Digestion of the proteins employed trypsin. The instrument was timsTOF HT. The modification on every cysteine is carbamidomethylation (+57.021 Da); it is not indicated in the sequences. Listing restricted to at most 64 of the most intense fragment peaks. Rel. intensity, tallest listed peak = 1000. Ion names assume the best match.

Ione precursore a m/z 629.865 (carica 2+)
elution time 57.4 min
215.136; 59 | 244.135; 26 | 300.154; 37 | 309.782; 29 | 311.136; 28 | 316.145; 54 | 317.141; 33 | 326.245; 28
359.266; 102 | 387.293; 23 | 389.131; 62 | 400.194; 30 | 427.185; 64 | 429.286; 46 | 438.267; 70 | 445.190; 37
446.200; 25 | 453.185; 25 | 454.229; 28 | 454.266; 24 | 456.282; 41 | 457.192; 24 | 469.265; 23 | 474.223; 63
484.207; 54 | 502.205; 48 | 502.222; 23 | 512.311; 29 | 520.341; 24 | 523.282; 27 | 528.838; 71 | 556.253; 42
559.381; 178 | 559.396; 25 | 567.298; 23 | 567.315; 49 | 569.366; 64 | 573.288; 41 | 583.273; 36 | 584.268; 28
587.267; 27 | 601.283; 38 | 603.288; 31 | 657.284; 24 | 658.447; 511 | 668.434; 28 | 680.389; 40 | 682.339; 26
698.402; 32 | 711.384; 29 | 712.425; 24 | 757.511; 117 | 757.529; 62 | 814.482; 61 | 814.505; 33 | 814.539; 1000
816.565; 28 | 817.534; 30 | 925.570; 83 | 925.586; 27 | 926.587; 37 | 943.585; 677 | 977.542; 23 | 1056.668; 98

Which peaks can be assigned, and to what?
y3 (359.27), y5 (559.38), y6 (658.45), y7 (757.51), y8 (814.54), y9 (943.59), y10 (1056.67), y10++ (528.84), b3 (316.15), b4 (445.19), b6 (601.28), y9-H2O (925.57), b4-H2O (427.19), b5-H2O (484.21), b6-H2O (583.27), b7-H2O (682.34), a6 (573.29), internal IEG (300.15), internal ILV (326.25)

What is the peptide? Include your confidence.
SDIEGVVSILVK
How sure: 99%
Other contenders: none in contention

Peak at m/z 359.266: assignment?
Peak m/z 359.266 -> y3: the last 3 residues (LVK), charge 1+.